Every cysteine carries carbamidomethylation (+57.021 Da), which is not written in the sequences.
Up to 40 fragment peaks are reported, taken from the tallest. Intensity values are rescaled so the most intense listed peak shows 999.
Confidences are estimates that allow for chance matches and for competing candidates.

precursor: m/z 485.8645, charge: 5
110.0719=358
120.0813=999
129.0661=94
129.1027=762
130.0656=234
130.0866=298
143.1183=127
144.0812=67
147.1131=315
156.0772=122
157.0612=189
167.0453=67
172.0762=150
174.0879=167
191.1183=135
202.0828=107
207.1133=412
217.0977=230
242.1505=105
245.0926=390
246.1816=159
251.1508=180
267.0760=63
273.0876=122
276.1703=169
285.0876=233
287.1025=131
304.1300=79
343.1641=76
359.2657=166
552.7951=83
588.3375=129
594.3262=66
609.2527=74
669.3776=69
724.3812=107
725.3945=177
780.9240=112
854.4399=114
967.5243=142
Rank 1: NSFAGLFKLTELHLEHNDLVK - secure
Modified residues: none | Elemental formula: C111H173N29O32 | Calculated monoisotopic mass: 2424.2801 Da | Precursor error: +2.5 ppm | Explained intensity: 63% | Bonds covered: 12 of 20 | Protein match: Leucine-rich repeat transmembrane neuronal protein 1 (LRRTM1, Q86UE6) | Location: 203-223 | Neutral mass: 2424.286 Da | Stretches of unproven order: N1-S2, F3-A4, G5-K8, T10-L12, N17-D18
Peak labels:
120.08  immonium F
129.10  y1-H2O
110.07  immonium H
147.11  y1
130.09  y1-NH3
251.15  internal-LH
725.39  y6
276.17  internal-FK
174.09  a2
359.27  y3
246.18  y2
967.52  y8
588.34  y5
854.44  y7
780.92  y13++
724.38  y12++
202.08  b2
242.15  internal-AGL
129.07  internal-AG
552.80  y9++
343.16  internal-NDL
669.38  y17+++

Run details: The analysed material came from Homo sapiens. The protease used was trypsin. Precursor fragmentation: HCD.